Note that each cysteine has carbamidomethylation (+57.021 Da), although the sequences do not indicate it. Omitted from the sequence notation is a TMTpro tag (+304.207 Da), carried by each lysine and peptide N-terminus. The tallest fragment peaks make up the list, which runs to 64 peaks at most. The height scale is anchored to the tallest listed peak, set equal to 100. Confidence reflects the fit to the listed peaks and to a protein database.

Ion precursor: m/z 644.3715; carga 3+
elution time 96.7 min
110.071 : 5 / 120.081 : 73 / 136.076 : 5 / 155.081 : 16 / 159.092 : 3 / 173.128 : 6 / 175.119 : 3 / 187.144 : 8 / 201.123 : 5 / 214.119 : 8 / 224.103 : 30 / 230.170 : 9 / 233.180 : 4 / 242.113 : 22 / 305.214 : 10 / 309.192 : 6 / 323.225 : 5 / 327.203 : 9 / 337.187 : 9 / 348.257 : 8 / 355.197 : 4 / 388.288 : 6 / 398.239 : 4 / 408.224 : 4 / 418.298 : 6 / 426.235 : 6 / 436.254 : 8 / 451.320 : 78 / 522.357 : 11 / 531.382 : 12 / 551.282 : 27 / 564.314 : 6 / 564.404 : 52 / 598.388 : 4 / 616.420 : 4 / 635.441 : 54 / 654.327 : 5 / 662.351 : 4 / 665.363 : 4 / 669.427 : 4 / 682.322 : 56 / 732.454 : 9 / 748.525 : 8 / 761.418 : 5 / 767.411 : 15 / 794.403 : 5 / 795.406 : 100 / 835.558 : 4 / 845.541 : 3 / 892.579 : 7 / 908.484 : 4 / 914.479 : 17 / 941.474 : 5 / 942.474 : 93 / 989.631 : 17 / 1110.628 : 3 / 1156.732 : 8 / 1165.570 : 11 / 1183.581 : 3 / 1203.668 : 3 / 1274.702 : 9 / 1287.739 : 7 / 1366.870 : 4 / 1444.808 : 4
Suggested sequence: MDMLFPGSIALK
Probability correct: 99%
Elemental formula: C76[13C]14H149N15[15N]4O22S2; Calculated monoisotopic mass: 1930.0917 Da; Mass error: +0.5 ppm; Matched intensity: 77%; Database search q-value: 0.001; Precursor neutral mass: 1930.093 Da; Peptide ends: one end was not made by the enzyme
Identified fragments:
| m/z | ion |
|---|---|
| 451.320 | y1 |
| 564.404 | y2 |
| 635.441 | y3 |
| 748.525 | y4 |
| 835.558 | y5 |
| 892.579 | y6 |
| 989.631 | y7 |
| 436.254 | b1 |
| 551.282 | b2 |
| 682.322 | b3 |
| 795.406 | b4 |
| 942.474 | b5 |
| 1183.581 | b8 |
| 1165.570 | b8-H2O |
| 654.327 | a3 |
| 767.411 | a4 |
| 914.479 | a5 |
| 155.081 | internal PG |
| 173.128 | internal SI-CO |
| 201.123 | internal SI |
| 224.103 | internal PGS-H2O |
| 242.113 | internal PGS |
| 355.197 | internal PGSI |
| 426.235 | internal PGSIA |
| 120.081 | immonium F |
| 305.214 | whole tag |

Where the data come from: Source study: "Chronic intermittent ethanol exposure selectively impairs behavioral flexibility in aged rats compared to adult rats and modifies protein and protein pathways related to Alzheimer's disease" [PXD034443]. Species sampled: Rattus norvegicus. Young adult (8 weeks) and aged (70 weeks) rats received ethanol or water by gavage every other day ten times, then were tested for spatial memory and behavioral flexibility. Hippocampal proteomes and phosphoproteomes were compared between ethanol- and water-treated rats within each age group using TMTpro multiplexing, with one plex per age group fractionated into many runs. The sample: material: hippocampus; time: young adult (8 weeks old at start); tmt mix: ethanol gavage and water gavage rats; fraction: 21. For digestion, trypsin was used. Mass spectrometer used: Q Exactive HF.